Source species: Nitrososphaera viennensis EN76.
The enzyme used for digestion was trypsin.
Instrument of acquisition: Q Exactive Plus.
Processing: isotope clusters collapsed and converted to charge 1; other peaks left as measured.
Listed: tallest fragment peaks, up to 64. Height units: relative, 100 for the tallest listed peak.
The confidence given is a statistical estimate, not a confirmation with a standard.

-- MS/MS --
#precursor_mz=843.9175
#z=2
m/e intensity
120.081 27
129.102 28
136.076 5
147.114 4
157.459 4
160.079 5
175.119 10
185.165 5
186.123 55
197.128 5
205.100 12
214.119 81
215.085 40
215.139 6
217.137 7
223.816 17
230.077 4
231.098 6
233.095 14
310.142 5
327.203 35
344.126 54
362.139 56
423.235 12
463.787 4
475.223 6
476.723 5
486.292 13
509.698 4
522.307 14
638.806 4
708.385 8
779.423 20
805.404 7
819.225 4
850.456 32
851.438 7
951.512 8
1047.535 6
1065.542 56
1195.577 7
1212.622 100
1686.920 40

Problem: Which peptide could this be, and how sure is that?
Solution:
1) MTEIFNTAAWVFTR (prob. 99%)

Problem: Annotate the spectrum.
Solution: 175.12 is y1 | 423.24 is y3 | 522.31 is y4 | 708.39 is y5 | 779.42 is y6 | 850.46 is y7 | 951.51 is y8 | 1065.54 is y9 | 1212.62 is y10 | 233.10 is b2 | 362.14 is b3 | 475.22 is b4 | 1047.54 is y9-H2O | 1195.58 is y10-NH3 | 215.09 is b2-H2O | 344.13 is b3-H2O | 205.10 is a2 | 231.10 is int(TE) | 120.08 is imm(F)

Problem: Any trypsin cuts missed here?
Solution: Count: 0.

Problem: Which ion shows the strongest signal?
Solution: What appears at m/z 1212.622 is y10, namely the last 10 residues (FNTAAWVFTR), charge 1+.